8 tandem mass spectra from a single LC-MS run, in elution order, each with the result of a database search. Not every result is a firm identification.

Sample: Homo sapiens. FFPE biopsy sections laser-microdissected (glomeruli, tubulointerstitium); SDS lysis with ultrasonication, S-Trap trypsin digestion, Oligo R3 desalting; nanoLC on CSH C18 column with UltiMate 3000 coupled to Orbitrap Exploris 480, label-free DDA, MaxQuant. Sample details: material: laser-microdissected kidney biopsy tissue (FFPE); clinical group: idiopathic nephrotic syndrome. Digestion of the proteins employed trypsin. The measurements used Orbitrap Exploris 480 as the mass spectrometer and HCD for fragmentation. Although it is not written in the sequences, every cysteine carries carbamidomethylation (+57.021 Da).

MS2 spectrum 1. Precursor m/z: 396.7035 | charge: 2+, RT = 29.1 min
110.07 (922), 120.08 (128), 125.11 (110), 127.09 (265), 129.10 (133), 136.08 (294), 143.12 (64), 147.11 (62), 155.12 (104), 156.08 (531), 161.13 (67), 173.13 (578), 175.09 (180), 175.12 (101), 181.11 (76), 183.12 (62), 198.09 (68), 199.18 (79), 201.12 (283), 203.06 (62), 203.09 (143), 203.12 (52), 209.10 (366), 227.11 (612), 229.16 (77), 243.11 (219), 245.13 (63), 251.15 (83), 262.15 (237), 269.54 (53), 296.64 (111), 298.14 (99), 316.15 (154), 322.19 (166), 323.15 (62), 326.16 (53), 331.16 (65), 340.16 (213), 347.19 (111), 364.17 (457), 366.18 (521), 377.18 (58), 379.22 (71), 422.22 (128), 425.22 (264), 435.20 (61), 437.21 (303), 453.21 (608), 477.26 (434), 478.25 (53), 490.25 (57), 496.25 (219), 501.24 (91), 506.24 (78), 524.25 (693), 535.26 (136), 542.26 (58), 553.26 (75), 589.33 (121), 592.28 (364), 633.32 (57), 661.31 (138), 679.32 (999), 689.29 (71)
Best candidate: HIDSAHL, probability 70%
Peaks accounted for:
110.07  imm H
251.15  b2
298.14  internal-IDS-H2O
316.15  internal-IDS
322.19  y3-H2O
366.18  b3
425.22  a4
435.20  b4-H2O
453.21  b4
496.25  a5
506.24  b5-H2O
524.25  b5
542.26  y5
661.31  b6

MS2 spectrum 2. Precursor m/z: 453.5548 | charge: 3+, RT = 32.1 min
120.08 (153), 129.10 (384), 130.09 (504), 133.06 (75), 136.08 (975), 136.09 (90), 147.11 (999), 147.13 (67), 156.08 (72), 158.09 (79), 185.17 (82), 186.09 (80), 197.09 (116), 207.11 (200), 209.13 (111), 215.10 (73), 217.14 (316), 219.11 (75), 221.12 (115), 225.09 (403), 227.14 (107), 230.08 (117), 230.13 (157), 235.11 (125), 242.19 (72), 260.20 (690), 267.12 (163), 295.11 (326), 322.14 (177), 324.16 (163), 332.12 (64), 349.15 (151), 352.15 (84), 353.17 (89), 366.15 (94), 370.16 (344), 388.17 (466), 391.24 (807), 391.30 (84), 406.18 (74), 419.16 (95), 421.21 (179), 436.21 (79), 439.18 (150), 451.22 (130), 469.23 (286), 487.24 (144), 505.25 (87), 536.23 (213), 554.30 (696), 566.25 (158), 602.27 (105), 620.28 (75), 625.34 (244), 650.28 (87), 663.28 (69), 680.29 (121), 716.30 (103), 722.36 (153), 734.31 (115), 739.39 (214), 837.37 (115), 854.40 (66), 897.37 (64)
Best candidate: K(+162.05)DVDNAYMIK, probability 85%
Peaks accounted for:
129.10  y1-H2O
130.09  y1-NH3
136.08  imm Y
147.11  y1
158.09  internal-NA-CO
186.09  internal-NA
207.11  internal-AY-CO
215.10  internal-DV
230.08  internal-DN
235.11  internal-AY
242.19  y2-H2O
260.20  y2
267.12  internal-YM-CO
295.11  internal-YM
349.15  internal-NAY
366.15  internal-AYM
388.17  b2-H2O
391.24  y3
406.18  b2
487.24  b3-H2O
505.25  b3
554.30  y4
602.27  b4-H2O
620.28  b4
625.34  y5
716.30  b5-H2O
722.36  y6-NH3
734.31  b5
739.39  y6
837.37  y7-NH3
854.40  y7

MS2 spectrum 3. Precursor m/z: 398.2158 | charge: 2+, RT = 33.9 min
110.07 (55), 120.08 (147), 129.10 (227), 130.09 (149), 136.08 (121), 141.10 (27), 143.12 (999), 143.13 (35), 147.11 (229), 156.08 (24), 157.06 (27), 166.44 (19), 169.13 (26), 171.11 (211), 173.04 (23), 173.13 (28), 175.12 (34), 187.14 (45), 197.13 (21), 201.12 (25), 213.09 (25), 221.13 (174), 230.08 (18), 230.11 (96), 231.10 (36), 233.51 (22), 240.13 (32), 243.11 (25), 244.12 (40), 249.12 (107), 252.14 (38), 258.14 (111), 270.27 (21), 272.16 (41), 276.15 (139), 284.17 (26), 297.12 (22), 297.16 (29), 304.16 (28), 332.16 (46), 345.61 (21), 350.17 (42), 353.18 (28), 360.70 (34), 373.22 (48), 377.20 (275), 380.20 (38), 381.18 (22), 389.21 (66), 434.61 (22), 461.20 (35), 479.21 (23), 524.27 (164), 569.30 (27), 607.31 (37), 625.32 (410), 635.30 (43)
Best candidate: GLTFTEK, probability 98%
Peaks accounted for:
120.08  imm F
129.10  y1-H2O
130.09  y1-NH3
143.12  a2
147.11  y1
171.11  b2
213.09  internal-TE-H2O
221.13  internal-TF-CO
231.10  internal-TE
249.12  internal-TF
258.14  y2-H2O
272.16  b3
276.15  y2
304.16  y5-H2O++
350.17  internal-TFT
360.70  y6-H2O++
377.20  y3
389.21  precursor-H2O++
479.21  internal-TFTE
524.27  y4
607.31  y5-H2O
625.32  y5

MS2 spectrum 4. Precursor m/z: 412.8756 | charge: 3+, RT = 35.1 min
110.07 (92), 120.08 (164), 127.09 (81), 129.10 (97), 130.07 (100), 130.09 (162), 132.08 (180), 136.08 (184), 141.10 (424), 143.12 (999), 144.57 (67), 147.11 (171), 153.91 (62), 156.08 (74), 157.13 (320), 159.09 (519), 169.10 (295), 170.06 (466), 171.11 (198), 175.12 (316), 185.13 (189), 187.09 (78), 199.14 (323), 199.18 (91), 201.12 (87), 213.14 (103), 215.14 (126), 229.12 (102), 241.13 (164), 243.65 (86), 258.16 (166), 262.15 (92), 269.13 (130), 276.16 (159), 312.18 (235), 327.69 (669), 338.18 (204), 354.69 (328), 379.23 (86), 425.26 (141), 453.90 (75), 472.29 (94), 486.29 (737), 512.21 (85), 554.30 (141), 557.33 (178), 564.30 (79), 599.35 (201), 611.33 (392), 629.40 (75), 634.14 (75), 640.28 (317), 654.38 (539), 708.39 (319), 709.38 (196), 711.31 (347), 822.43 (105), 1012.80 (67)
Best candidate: WVENPGEIHR, probability 99%
Peaks accounted for:
110.07  imm H
159.09  imm W
175.12  y1
213.14  y3++
258.16  a2
312.18  y2
354.69  y6++
425.26  y3
512.21  b4-NH3
554.30  y4
611.33  y5
708.39  y6
822.43  y7

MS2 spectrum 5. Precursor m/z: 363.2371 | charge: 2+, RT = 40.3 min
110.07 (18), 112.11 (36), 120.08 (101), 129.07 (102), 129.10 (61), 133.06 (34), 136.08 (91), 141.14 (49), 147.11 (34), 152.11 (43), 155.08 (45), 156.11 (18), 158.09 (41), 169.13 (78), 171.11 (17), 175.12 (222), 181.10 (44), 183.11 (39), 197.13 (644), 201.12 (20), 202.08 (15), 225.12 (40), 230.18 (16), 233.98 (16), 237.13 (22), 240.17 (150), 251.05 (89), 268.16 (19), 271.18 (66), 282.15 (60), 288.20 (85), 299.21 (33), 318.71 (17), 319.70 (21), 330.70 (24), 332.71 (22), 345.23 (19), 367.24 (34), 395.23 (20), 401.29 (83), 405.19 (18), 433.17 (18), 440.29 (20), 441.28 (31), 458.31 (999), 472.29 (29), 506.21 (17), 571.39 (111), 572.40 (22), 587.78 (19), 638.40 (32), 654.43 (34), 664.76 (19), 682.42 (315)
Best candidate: AT(-18.01)IGLIR, probability 90%
Peaks accounted for:
155.08  b2
158.09  y1-NH3
169.13  internal-T(-18.01)I-CO
171.11  internal-IG
175.12  y1
197.13  internal-T(-18.01)I
240.17  a3
268.16  b3
271.18  y2-NH3
288.20  y2
318.71  y6-H2O++
367.24  internal-T(-18.01)IGL
401.29  y3
441.28  y4-NH3
458.31  y4
571.39  y5
654.43  y6

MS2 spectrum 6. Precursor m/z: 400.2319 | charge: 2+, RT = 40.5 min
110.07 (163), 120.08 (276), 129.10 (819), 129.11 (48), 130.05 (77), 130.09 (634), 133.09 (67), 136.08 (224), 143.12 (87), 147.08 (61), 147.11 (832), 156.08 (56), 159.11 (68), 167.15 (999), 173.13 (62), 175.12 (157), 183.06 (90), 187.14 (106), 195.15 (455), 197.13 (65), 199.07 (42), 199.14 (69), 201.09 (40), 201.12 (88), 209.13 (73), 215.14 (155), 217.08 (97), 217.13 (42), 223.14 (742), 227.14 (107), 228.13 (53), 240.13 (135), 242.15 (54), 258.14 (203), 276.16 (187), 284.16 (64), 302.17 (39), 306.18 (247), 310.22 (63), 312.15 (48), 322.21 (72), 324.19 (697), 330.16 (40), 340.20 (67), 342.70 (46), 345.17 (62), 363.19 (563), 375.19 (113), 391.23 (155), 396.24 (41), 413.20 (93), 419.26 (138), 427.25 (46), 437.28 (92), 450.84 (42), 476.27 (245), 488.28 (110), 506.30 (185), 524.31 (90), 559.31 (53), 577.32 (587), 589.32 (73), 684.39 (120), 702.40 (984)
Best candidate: LID(-18.01)LSEK, probability 85%
Peaks accounted for:
129.10  y1-H2O
130.09  y1-NH3
147.11  y1
258.14  y2-H2O
276.16  y2
306.18  b3-H2O
312.15  internal-LSE-H2O
324.19  b3
330.16  internal-LSE
345.17  y3-H2O
363.19  y3
391.23  precursor-H2O++
419.26  b4-H2O
437.28  b4
476.27  y4
506.30  b5-H2O
524.31  b5

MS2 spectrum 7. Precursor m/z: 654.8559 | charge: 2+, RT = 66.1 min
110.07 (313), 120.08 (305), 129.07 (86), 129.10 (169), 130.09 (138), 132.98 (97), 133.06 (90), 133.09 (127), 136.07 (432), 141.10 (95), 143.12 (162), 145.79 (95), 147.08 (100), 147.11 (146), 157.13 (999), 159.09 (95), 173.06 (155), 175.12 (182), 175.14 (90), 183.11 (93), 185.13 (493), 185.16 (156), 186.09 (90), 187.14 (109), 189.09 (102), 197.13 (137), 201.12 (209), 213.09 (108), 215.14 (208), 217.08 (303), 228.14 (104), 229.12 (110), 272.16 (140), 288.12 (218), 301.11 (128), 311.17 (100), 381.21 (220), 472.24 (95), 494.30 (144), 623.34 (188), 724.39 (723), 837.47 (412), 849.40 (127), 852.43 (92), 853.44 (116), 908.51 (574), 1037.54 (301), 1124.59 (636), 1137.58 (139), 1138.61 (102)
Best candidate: no confident match

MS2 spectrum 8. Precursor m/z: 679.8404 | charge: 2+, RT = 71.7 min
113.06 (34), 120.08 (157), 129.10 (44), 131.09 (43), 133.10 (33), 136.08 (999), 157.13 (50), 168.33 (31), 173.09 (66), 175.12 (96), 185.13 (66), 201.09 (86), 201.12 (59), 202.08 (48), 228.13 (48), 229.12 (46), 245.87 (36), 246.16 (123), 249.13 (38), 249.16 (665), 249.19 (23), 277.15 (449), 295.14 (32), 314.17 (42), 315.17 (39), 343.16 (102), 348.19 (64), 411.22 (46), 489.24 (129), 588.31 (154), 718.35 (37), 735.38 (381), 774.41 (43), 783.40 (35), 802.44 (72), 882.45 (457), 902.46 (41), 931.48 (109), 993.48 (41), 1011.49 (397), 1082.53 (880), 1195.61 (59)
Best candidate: YLAEFFVNEAR, probability 99%
Peaks accounted for:
120.08  imm F
136.08  imm Y
157.13  internal-LA-CO
173.09  internal-AE-CO
175.12  y1
185.13  internal-LA
201.09  internal-AE
246.16  y2
249.16  a2
277.15  b2
295.14  internal-FF
314.17  internal-LAE
343.16  internal-VNE
348.19  b3
489.24  y4
588.31  y5
718.35  y6-NH3
735.38  y6
882.45  y7
993.48  y8-H2O
1011.49  y8
1082.53  y9
1195.61  y10